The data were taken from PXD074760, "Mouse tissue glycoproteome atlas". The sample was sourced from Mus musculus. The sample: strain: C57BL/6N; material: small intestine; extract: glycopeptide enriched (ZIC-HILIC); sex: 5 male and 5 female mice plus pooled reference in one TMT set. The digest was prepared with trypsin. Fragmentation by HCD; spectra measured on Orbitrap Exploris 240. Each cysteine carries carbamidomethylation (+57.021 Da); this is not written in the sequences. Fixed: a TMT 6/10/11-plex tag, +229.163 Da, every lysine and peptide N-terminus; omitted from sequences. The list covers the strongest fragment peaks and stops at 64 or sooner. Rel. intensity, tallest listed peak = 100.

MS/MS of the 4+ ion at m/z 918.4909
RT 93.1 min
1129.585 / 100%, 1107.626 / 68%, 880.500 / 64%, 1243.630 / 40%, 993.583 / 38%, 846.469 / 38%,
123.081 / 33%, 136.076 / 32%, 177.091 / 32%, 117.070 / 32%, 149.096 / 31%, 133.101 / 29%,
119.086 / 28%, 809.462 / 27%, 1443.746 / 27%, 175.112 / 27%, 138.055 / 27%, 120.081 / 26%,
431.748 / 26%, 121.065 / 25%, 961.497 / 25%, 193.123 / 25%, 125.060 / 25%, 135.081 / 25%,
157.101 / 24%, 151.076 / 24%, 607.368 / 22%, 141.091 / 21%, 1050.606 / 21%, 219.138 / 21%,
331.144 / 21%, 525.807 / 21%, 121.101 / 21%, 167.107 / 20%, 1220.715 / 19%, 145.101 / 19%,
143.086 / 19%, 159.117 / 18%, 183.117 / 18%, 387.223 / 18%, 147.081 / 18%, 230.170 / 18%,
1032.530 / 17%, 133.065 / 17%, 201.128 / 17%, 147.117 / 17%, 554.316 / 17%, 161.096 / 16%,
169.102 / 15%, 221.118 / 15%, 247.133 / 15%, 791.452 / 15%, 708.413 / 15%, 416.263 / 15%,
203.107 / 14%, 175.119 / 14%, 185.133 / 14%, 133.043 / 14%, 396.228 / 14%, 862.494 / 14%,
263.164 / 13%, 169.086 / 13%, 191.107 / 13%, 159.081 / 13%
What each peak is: 133.043 (immonium C(cam)); 136.076 (immonium Y); 175.119 (y1+); 230.170 (intact tag); 331.144 (internal GIC); 387.223 (internal ITTA); 396.228 (internal LNPA); 416.263 (y4+); 607.368 (b3+); 708.413 (b4+); 791.452 (b5-H2O+); 809.462 (b5+); 846.469 (y8+); 862.494 (b6-H2O+); 880.500 (b6+); 961.497 (y9+); 993.583 (b7+); 1032.530 (y10+); 1050.606 (b8+); 1107.626 (b9+); 1129.585 (y11+); 1220.715 (b10+); 1243.630 (y12+); 1443.746 (y14+)
Sequences that fit:
* TYITTALGGICGIIGSAYSVSLNPADSTLEAVAR, probability 0.90
PTMs: only the fixed ones; Chemical formula: C158[13C]4H265N40[15N]O53S; Error: +5.9 ppm; Intensity explained: 45%; Cleavages seen: 16 of 33; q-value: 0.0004; From protein: NADH dehydrogenase [ubiquinone] 1 alpha subcomplex subunit 11 (Ndufa11, G5E814); Protein's organism: Mus musculus; Neutral mass: 3669.934 Da; Order not fixed by the main ion series: T1-I3, C11-V20, S21-L22, S27-E30, A31-A33